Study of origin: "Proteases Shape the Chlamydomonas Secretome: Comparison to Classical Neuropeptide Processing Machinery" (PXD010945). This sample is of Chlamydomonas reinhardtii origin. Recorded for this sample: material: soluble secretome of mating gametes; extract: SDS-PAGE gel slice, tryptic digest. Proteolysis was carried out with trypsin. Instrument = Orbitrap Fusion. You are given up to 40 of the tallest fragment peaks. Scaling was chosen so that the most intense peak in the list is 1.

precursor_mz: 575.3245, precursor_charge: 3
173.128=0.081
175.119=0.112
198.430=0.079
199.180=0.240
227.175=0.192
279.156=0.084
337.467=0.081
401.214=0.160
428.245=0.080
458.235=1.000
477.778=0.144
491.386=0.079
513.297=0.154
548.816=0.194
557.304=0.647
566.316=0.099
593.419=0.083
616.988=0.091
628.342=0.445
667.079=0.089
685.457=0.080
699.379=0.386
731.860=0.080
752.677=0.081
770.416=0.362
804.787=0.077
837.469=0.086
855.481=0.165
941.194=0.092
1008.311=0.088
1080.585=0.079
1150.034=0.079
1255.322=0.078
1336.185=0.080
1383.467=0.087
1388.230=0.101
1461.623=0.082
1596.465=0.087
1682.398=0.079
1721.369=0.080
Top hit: LLLETVDAVAAAVGPER - secure
PTMs: none
Molecular formula: C76H130N20O25
Calculated mass: 1722.9516 Da
Mass error: +0.0 ppm
Backbone bonds with an ion: 9 of 16
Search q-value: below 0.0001
From protein: NADH:flavin oxidoreductase/NADH oxidase N-terminal domain-containing protein (CHLRE_17g727300v5, A8J6R7)
Position in protein: 215-231
Precursor neutral mass: 1722.952 Da
Order taken from the database: L3-A8, P15-E16
Ions assigned:
175.119: y1
199.180: a2
227.175: b2
279.156: y5(2+)
401.214: y3
458.235: y4
557.304: y5
628.342: y6
699.379: y7
770.416: y8
837.469: b8-H2O
855.481: b8